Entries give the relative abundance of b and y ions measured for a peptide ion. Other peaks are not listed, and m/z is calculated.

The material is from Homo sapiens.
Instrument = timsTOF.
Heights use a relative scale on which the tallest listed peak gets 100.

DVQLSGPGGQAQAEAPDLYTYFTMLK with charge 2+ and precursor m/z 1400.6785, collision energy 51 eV
939.453 <34> = b(10)
1010.490 <39> = b(11)
1066.528 <45> = y(8)
1138.549 <29> = b(12)
1209.586 <100> = b(13)
1391.692 <67> = y(11)

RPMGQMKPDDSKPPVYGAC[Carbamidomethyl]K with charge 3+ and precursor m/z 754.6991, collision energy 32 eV
435.202 <31> = y(4)
578.766 <100> = b(10)^2
686.329 <33> = b(12)^2
701.322 <48> = b(6)
829.417 <29> = b(7)
891.439 <65> = y(8)

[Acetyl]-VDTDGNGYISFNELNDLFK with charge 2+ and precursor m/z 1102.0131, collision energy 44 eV
294.181 <72> = y(2)
358.161 <93> = b(3)
473.188 <100> = b(4)
522.292 <69> = y(4)
530.209 <90> = b(5)
636.335 <63> = y(5)
644.252 <34> = b(6)
701.274 <60> = b(7)
749.419 <29> = y(6)
864.337 <84> = b(8)
878.462 <44> = y(7)
977.421 <73> = b(9)
992.505 <37> = y(8)
1064.453 <33> = b(10)
1139.573 <44> = y(9)
1226.605 <77> = y(10)
1339.689 <58> = y(11)
1454.607 <41> = b(13)
1559.774 <67> = y(13)

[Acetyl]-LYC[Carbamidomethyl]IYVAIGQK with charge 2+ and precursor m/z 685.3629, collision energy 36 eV
275.171 <48> = y(2)
319.165 <57> = b(2)
332.193 <67> = y(3)
445.277 <44> = y(4)
479.196 <100> = b(3)
516.314 <19> = y(5)
592.280 <44> = b(4)
615.382 <79> = y(6)
755.343 <37> = b(5)
778.446 <97> = y(7)
891.530 <44> = y(8)
1051.560 <58> = y(9)
1214.624 <47> = y(10)

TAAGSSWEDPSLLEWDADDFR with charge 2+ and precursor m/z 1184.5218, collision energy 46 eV
388.183 <87> = b(5)
437.214 <58> = y(3)
475.215 <53> = b(6)
552.241 <20> = y(4)
623.278 <39> = y(5)
661.294 <45> = b(7)
738.305 <66> = y(6)
790.337 <57> = b(8)
905.364 <44> = b(9)
924.385 <79> = y(7)
1053.427 <35> = y(8)
1089.448 <65> = b(11)
1166.511 <69> = y(9)
1202.532 <77> = b(12)
1279.595 <59> = y(10)
1315.616 <29> = b(13)
1366.627 <100> = y(11)
1463.680 <28> = y(12)
1578.707 <29> = y(13)
1630.738 <28> = b(15)

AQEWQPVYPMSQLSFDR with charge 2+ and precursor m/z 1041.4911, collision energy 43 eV
329.146 <66> = b(3)
515.225 <77> = b(4)
524.246 <44> = y(4)
637.330 <100> = y(5)
643.283 <94> = b(5)
839.405 <90> = b(7)
852.421 <60> = y(7)
1002.468 <77> = b(8)
1080.514 <83> = y(9)
1243.578 <83> = y(10)
1439.699 <79> = y(12)

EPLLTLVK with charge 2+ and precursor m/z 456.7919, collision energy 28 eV
246.181 <31> = y(2)
359.265 <74> = y(3)
460.313 <100> = y(4)
573.397 <34> = y(5)
667.403 <12> = b(6)
686.481 <85> = y(6)
783.534 <21> = y(7)

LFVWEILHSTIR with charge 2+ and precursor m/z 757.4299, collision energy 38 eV
261.160 <46> = b(2)
360.228 <53> = b(3)
389.251 <9> = y(3)
476.283 <53> = y(4)
546.307 <35> = b(4)
613.342 <100> = y(5)
675.350 <35> = b(5)
726.426 <33> = y(6)
788.434 <37> = b(6)
839.510 <32> = y(7)
901.518 <38> = b(7)
968.552 <43> = y(8)
1038.577 <18> = b(8)
1125.609 <9> = b(9)
1154.632 <44> = y(9)
1226.657 <17> = b(10)
1253.700 <31> = y(10)
1339.741 <11> = b(11)
1400.769 <12> = y(11)

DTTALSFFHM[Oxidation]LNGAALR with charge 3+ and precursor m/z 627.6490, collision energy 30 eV
389.167 <64> = b(4)
487.299 <32> = y(5)
499.764 <90> = y(9)^2
510.743 <44> = b(9)^2
601.342 <100> = y(6)
646.832 <95> = y(11)^2
690.348 <88> = y(12)^2
714.426 <26> = y(7)
746.890 <75> = y(13)^2
782.409 <51> = y(14)^2
832.932 <66> = y(15)^2
861.461 <45> = y(8)
883.420 <38> = b(8)
883.456 <24> = y(16)^2
998.520 <62> = y(9)

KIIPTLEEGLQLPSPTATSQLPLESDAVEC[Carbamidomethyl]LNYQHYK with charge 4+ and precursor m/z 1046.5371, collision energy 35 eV
310.176 <39> = y(2)
355.270 <49> = b(3)
452.323 <26> = b(4)
547.826 <36> = b(10)^2
553.371 <25> = b(5)
611.856 <28> = b(11)^2
666.455 <13> = b(6)
668.398 <100> = b(12)^2
716.924 <29> = b(13)^2
760.440 <20> = b(14)^2
808.967 <23> = b(15)^2
859.490 <41> = b(16)^2
945.533 <48> = b(18)^2
983.454 <68> = y(16)^2
989.049 <38> = b(19)^2
1039.996 <29> = y(17)^2
1094.646 <19> = b(10)
1104.026 <24> = y(18)^2
1109.620 <29> = b(21)^2
1147.542 <14> = y(19)^2
1198.065 <32> = y(20)^2
1222.704 <16> = b(11)
1254.557 <18> = y(9)
1332.634 <30> = y(23)^2
1335.788 <37> = b(12)
1376.150 <33> = y(24)^2
1424.663 <35> = y(11)
1424.677 <13> = y(25)^2
1519.873 <16> = b(14)

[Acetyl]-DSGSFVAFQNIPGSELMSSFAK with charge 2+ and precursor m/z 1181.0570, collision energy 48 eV
365.218 <34> = y(3)
452.250 <39> = y(4)
536.199 <100> = b(5)
539.282 <28> = y(5)
635.267 <35> = b(6)
670.323 <29> = y(6)
706.304 <48> = b(7)
853.373 <33> = b(8)
912.450 <22> = y(8)
981.431 <35> = b(9)
999.482 <23> = y(9)
1056.503 <57> = y(10)
1095.474 <26> = b(10)
1153.556 <45> = y(11)
1208.558 <55> = b(11)
1266.640 <16> = y(12)
1380.683 <38> = y(13)
1508.741 <25> = y(14)
1655.810 <18> = y(15)

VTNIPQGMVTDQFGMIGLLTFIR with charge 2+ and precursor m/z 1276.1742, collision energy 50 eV
315.166 <100> = b(3)
428.250 <98> = b(4)
710.383 <68> = b(7)
819.509 <68> = y(7)
932.593 <50> = y(8)
940.492 <90> = b(9)
1156.567 <57> = b(11)
1284.625 <46> = b(12)
1488.715 <30> = b(14)

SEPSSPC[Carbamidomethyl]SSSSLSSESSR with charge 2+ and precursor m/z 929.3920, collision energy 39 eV
488.199 <60> = b(5)
565.258 <37> = y(5)
745.282 <100> = b(7)
765.374 <58> = y(7)
832.314 <43> = b(8)
852.406 <51> = y(8)
1273.532 <40> = y(12)
1370.585 <22> = y(13)

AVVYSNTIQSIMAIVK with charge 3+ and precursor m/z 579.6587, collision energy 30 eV
270.181 <84> = b(3)
430.302 <26> = y(4)
445.262 <58> = y(8)^2
520.277 <36> = b(5)
561.343 <75> = y(5)
634.320 <38> = b(6)
674.427 <31> = y(6)
735.367 <29> = b(7)
761.459 <70> = y(7)
783.932 <67> = y(14)^2
889.518 <100> = y(8)
1002.602 <95> = y(9)